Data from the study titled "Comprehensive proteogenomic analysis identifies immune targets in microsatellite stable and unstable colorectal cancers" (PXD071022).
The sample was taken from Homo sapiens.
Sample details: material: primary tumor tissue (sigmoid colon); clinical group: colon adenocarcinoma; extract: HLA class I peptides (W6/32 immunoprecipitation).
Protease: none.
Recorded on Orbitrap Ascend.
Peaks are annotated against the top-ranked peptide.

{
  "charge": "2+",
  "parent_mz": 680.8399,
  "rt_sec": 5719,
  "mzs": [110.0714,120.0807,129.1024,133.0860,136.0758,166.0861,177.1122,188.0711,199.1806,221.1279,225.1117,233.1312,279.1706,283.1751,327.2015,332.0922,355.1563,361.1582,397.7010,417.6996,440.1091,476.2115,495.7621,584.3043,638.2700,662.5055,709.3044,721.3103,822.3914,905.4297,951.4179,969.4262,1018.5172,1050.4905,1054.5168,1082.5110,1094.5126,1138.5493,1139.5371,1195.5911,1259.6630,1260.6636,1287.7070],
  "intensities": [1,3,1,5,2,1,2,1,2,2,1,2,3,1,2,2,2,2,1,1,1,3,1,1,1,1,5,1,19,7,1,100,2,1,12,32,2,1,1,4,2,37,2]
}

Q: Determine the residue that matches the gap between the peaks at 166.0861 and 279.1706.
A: A difference of 113.0845 is observed; it matches leucine or isoleucine (L/I), residue mass 113.0841.

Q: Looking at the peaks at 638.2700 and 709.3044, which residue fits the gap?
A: The residue matching the gap of 71.0344 is alanine (A), residue mass 71.0371.

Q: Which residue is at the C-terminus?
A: F, that is, phenylalanine.

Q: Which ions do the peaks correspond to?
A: 110.0714 Imm-H | 120.0807 Imm-F | 166.0861 y1 | 221.1279 a2 | 279.1706 y2 | 355.1563 b6^2 | 476.2115 b8-18^2 | 638.2700 b5 | 709.3044 b6 | 822.3914 b7 | 905.4297 b8-64 | 951.4179 b8-18 | 969.4262 b8 | 1018.5172 b9-64 | 1054.5168 a9 | 1082.5110 b9 | 1195.5911 b10

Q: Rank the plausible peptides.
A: TFHDHALM[+15.9949]IIF
Confidence in the match: 99%

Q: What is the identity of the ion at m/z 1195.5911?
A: The annotation at m/z 1195.5911 is b10, which stands for the first 10 residues (TFHDHALMII), charge 1+.

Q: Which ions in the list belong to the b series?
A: b5, b6, b7, b8, b9 and b10.

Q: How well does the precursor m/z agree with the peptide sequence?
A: Error in ppm: +0.5 (calculated m/z 680.8395).